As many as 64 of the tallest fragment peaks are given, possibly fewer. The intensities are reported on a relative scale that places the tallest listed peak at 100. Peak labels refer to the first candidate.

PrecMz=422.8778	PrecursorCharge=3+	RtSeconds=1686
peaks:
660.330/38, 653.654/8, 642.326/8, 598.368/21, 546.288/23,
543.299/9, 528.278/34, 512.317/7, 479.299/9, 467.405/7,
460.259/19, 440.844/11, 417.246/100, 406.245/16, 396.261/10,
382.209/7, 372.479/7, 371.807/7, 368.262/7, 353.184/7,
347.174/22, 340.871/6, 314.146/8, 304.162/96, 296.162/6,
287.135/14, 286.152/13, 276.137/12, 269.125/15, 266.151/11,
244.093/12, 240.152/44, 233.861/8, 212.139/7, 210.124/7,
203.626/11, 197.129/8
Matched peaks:
- 212.139: b2-CH4SO
- 244.093: int NE
- 276.137: b2
- 286.152: y2-H2O
- 287.135: y2-NH3
- 304.162: y2
- 347.174: b3
- 396.261: b4-CH4SO
- 417.246: y3
- 460.259: b4
- 528.278: y4-H2O
- 543.299: b5-CH4SO
- 546.288: y4
- 642.326: y5-H2O
- 660.330: y5
Candidate peptides:
1) M(+15.99)KALM(+15.99)NELER - 0.99
Modifications: oxidation on M1 and oxidation on M5
Calculated mass: 1265.6108 Da
Intensity explained: 64%
Bond coverage: 7 of 9
Source protein: ATP-dependent Clp protease, ATP-binding subunit ClpC (clpC, Q8KFX9)
Residues: 283-292
Organism: Chlorobaculum tepidum
Precursor neutral mass: 1265.612 Da

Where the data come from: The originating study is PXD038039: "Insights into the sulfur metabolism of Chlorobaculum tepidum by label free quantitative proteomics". Species: Chlorobaculum tepidum TLS. The sample: material: extracellular sulfur globules; time: 20 hours post incubation. Digestion of the proteins employed trypsin. Fragmentation by HCD.